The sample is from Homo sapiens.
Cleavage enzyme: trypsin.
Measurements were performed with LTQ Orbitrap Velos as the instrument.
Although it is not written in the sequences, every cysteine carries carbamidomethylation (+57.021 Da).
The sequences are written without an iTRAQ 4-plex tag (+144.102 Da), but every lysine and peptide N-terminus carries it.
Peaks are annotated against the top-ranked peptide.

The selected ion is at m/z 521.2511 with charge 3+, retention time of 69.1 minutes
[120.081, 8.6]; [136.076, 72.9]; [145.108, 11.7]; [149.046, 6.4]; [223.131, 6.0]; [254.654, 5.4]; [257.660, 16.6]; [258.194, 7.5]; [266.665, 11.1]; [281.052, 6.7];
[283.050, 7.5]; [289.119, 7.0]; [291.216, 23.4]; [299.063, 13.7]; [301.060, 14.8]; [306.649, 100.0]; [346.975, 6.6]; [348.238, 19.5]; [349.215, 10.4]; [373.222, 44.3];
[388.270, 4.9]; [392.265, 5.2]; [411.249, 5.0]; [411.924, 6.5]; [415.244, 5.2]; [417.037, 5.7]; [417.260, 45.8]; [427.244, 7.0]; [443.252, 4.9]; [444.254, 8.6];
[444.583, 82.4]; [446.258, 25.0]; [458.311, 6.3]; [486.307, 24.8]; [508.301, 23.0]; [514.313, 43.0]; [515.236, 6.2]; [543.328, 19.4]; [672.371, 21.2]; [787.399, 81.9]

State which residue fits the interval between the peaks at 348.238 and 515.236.
The match is serine (S) with phosphorylation: gap 166.998, residue mass 166.998.

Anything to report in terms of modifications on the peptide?
Yes, namely phosphorylation on S9.

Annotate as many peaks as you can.
291.216: y1 +K | 348.238: y2 +G | 515.236: y3 +S[+79.9663] | 306.649: y4++ +P | 258.194: b1 +L | 373.222: b2 +D | 486.307: b3 +L | 543.328: b4 +G | 672.371: b5 +E | 787.399: b6 +D | 417.260: y3-H3PO4 | 514.313: y4-H3PO4 | 257.660: y4-H3PO4++ | 458.311: a3 | 136.076: imm Y | 145.108: intact tag

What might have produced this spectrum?
LDLGEDYPS[+79.9663]GK
Posterior probability: 0.99

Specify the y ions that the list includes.
y1, y2, y3 and y4.

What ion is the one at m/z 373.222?
m/z 373.222 represents b2, namely the first 2 residues (LD), charge 1+.

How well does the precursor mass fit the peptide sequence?
Compared with the calculated m/z (521.2512), the error amounts to -0.1 ppm.